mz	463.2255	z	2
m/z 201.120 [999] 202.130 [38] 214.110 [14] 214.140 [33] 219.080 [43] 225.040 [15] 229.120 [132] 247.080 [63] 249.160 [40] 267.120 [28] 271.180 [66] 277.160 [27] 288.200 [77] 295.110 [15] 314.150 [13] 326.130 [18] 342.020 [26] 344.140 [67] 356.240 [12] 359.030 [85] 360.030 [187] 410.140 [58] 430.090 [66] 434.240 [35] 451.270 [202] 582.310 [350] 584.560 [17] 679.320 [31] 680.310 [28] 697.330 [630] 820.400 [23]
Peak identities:
- y2, 288.200
- y3, 451.270
- y4, 582.310
- y5, 697.330
- b2, 229.120
- b3, 344.140
- y2-NH3, 271.180
- y3-NH3, 434.240
- y5-H2O, 679.320
- y5-NH3, 680.310
- b3-H2O, 326.130
- a2, 201.120
- int. MY, 295.110
- int. DMY, 410.140
Candidate: DLDMYIR
Est. probability: 0.95
Other contenders: none close
Explained intensity: 79%
Backbone bonds with an ion: 4 of 6
Observed mass: 924.436 Da
Termini: one end was not made by the enzyme

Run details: Source species: Rattus norvegicus. Digested with trypsin. Run on Q Exactive HF-X.